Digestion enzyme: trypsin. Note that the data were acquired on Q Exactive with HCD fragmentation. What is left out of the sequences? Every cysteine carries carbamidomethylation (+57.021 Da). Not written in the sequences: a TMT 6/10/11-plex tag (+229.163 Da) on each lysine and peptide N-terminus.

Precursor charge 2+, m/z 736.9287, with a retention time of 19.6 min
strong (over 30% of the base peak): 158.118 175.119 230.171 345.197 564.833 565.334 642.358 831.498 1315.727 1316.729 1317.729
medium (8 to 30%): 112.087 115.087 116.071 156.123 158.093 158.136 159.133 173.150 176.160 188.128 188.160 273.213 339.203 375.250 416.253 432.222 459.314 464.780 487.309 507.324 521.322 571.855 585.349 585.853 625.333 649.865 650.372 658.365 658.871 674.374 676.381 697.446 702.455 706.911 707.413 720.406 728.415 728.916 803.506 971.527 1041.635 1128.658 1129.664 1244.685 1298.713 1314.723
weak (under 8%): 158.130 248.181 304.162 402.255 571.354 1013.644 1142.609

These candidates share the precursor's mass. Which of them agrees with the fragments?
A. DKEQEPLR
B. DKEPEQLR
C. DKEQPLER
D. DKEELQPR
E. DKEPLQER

Result: E, DKEPLQER. Number of matched b and y ions: 9 for A, 10 for B, 11 for C, 9 for D and 13 for E.

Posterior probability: 99%
Fragment matches: {"175.119": "y1", "304.162": "y2", "432.222": "y3", "642.358": "y5", "1128.658": "y7", "564.833": "y7^2+", "345.197": "b1", "702.455": "b2", "831.498": "b3", "464.780": "b4^2+", "1041.635": "b5", "521.322": "b5^2+", "585.349": "b6^2+", "158.093": "y1-17", "625.333": "y5-17", "803.506": "a3", "1013.644": "a5", "728.415": "precursor-17^2+", "339.203": "int. PLQ", "697.446": "int. KEPL", "112.087": "imm(R-17)", "230.171": "tag ion", "565.334": "y7^2+ iso1", "585.853": "b6^2+ iso1", "1129.664": "y7 iso1"}